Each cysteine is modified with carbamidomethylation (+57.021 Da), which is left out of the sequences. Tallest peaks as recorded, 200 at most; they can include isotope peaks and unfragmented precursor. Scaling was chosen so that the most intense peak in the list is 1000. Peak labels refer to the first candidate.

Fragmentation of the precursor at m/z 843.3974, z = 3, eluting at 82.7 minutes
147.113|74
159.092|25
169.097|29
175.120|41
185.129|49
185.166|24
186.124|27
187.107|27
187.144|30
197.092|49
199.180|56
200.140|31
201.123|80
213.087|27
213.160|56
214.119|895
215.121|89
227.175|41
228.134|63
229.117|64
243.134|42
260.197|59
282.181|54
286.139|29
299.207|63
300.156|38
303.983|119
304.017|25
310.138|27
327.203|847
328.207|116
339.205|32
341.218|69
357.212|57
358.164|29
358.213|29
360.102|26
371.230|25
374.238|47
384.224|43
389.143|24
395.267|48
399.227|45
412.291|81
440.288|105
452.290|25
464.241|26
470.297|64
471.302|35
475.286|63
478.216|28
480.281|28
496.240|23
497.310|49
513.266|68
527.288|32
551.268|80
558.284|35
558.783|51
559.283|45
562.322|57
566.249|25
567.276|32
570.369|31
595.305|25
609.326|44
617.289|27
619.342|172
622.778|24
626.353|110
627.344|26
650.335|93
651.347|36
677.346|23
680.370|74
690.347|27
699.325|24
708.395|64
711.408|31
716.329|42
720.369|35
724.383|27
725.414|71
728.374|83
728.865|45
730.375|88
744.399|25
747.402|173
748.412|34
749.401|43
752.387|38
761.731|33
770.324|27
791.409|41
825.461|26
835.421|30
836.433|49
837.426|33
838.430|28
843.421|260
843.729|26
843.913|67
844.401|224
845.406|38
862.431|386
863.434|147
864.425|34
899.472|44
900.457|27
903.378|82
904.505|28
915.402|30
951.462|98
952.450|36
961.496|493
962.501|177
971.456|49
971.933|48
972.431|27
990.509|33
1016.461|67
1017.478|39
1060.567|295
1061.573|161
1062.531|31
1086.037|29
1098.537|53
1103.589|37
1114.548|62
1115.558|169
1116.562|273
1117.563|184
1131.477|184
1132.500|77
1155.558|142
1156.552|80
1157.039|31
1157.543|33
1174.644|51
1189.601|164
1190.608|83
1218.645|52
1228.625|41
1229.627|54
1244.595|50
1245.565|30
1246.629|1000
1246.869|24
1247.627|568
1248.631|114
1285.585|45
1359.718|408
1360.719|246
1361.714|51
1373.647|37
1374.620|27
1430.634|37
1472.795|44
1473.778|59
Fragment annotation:
147.11: y1 +K
464.24: y4 +STE
551.27: y5 +S
650.34: y6 +V
749.40: y7 +V
836.43: y8 +S
951.46: y9 +D
1098.54: y10 +F
1155.56: y11 +G
971.46: y18^2
229.12: b2 +DL
903.38: b8
1016.46: b9 +I
1131.48: b10 +D
566.25: b10^2
1244.60: b11 +L
1430.63: b13 +EG
690.35: y13-H2O^2
201.12: a2
1156.55: y11 13C
Peptide call: DLSDRSNDIDLEGFDSVVSSTEK
Reliability: fairly confident, 90%
Also possible: nothing close
Theoretical neutral mass: 2527.1562 Da
Mass error: +5.6 ppm
Matched intensity: 10%
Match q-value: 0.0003
Protein match: SH3 domain-containing kinase-binding protein 1 (SH3KBP1, A0A3Q1MUZ8)
Residues: 498-520
Precursor neutral mass: 2527.170 Da
Likely interfering peptide: VNIIGEVVDQGSTNLK (2+), giving b2 214.12, y2 260.20, b3 327.20, y3 374.24, b4 440.29, y4 475.29, b5 497.31, y5 562.32, y6 619.34, b6 626.35, b7 725.41, y7 747.40, y8 862.43, y9 961.50, y10 1060.57, y11 1189.60, y12 1246.63, y13 1359.72, y14 1472.80

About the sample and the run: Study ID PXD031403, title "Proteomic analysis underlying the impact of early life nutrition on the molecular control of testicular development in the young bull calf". Derived from Bos taurus. Recorded for this sample: material: testes parenchyma. For digestion, trypsin was used. Instrument = Q Exactive; fragmentation = HCD.